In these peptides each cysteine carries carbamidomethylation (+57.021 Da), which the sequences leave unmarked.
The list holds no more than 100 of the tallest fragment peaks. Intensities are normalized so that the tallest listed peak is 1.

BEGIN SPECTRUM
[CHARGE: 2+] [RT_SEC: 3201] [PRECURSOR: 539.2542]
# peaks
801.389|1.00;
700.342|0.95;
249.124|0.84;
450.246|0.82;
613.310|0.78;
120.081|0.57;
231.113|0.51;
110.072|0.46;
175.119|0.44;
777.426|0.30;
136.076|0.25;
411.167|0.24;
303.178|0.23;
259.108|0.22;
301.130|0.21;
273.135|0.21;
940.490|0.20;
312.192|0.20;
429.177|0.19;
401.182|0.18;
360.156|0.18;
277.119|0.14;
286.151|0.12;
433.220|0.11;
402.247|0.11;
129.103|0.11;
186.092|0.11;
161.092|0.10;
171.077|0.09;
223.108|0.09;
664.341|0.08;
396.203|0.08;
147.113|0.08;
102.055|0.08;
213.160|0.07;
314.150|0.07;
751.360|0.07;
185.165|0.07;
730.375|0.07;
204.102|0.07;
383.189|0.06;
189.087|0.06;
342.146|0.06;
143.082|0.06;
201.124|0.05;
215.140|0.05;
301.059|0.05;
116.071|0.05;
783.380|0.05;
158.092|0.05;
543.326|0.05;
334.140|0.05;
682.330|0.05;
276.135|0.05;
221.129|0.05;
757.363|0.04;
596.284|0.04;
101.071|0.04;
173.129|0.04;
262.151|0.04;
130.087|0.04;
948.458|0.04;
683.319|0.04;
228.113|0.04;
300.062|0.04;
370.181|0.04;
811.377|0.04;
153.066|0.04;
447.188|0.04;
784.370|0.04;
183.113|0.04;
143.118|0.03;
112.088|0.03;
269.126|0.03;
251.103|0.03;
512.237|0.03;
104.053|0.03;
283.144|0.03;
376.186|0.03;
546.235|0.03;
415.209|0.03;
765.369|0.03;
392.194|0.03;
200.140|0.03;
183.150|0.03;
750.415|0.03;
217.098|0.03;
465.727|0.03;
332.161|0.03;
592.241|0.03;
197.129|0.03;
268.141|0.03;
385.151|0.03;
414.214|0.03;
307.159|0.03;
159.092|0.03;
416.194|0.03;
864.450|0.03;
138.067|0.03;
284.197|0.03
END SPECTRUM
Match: EFTSYFQR 0.99
Mods: none
Mass error: +1.1 ppm
Bonds covered: 7 of 7
Source protein: FERM, ARHGEF and pleckstrin domain-containing protein 2 (FARP2, O94887)
Identified fragments: 101.071: imm(Q), 102.055: a1, 112.088: imm(R-NH3), 120.081: imm(F), 136.076: imm(Y), 158.092: y1-NH3, 161.092: TS-CO internal, 171.077: TS-H2O internal, 175.119: y1, 189.087: TS internal, 223.108: SY-CO internal, 249.124: a2, 251.103: SY internal, 259.108: b2-H2O, 276.135: FQ internal, 277.119: b2, 286.151: y2-NH3, 303.178: y2, 307.159: y4^2, 360.156: b3-H2O, 392.194: y6-H2O^2, 433.220: y3-NH3, 447.188: b4-H2O, 450.246: y3, 465.727: y7-H2O^2, 596.284: y4-NH3, 613.310: y4, 682.330: y5-H2O, 683.319: y5-NH3, 700.342: y5, 783.380: y6-H2O, 784.370: y6-NH3, 801.389: y6, 948.458: y7

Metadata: The biological material was derived from Homo sapiens. Experimental condition: material: kidney tissue; method: LC-MS/MS, Q Exactive HF. Protease used: trypsin. Precursors were fragmented using HCD.